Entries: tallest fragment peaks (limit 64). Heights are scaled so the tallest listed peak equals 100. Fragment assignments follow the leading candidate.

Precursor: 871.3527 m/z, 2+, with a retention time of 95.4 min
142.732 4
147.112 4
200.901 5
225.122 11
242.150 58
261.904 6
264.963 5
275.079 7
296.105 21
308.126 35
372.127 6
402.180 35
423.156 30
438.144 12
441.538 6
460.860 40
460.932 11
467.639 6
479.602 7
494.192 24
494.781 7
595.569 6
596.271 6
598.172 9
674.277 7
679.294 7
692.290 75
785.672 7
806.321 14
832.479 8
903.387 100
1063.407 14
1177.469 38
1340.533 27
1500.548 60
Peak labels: y1 +K 147.112; y7 806.321; y8 +P 903.387; y9 +C(cam) 1063.407; y10 +N 1177.469; y11 +Y 1340.533; y12 +C(cam) 1500.548; b2 +LQ 242.150; b3 +C(cam) 402.180; b5 +YN 679.294; y6-NH3 674.277; b2-NH3 225.122; int NC(cam) 275.079; int C(cam)YN 438.144; int C(cam)YNC(cam) 598.172
Ranking:
* LQC(cam)YNC(cam)PN(deam)PTADC(cam)K (0.99)
Mods: carbamidomethylation on C3, carbamidomethylation on C6, deamidation on N8 and carbamidomethylation on C13
Precursor error: +0.2 ppm
Intensity explained: 56%
Bond coverage: 7 of 13
Observed mass: 1740.691 Da

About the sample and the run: Biological source: Homo sapiens. The study develops improved snoRNA-based (47snoMEN) vectors for gene knock-down and protein replacement in human cells. SILAC proteomics compared the steady-state proteome of a stable U2OS GFP-SMN1 protein replacement line made with the 47snoMEN vector against the parental U2OS line, in three independent experiments with peptide fractionation. Sample details: strain: U2OS; material: whole cell lysate; method: SILAC (light vs heavy arginine), Q Exactive Top10 DDA. Fragmentation technique: HCD.